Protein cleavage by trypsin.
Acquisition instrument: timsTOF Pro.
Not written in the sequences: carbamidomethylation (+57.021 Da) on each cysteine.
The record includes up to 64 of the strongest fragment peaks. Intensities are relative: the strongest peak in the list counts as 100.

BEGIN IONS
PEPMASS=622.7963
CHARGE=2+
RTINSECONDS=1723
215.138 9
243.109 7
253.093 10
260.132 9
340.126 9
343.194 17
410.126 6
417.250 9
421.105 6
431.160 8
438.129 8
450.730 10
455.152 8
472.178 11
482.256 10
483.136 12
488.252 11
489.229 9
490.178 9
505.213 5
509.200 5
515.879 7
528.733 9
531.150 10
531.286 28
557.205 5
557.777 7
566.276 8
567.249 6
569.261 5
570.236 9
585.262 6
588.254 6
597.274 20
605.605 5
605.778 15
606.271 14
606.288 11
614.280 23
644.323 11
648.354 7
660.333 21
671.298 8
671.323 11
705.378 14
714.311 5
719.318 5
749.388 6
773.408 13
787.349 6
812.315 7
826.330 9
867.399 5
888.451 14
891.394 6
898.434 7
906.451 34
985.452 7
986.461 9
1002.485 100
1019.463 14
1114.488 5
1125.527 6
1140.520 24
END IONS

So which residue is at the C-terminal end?
That is arginine (R).

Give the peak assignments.
y(3)+ = 417.250, y(4)+ = 531.286, y(5)+ = 660.333, y(6)+ = 773.408, y(7)+ = 888.451, y(8)+ = 1002.485, b(2)+ = 243.109, b(4)+ = 472.178, b(5)+ = 585.262, b(6)+ = 714.311, y(8)-NH3+ = 985.452, b(3)-NH3+ = 340.126, b(4)-NH3+ = 455.152, b(5)-H2O+ = 567.249, precursor-NH3++ = 614.280

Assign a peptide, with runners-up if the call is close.
NQNDLENEIR, probability 99%

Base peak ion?
The peak at m/z 1002.485 is assigned to y(8)+, which represents the last 8 residues (NDLENEIR), charge 1+.

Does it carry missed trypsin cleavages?
It has none.

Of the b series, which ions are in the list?
b2, b4, b5 and b6.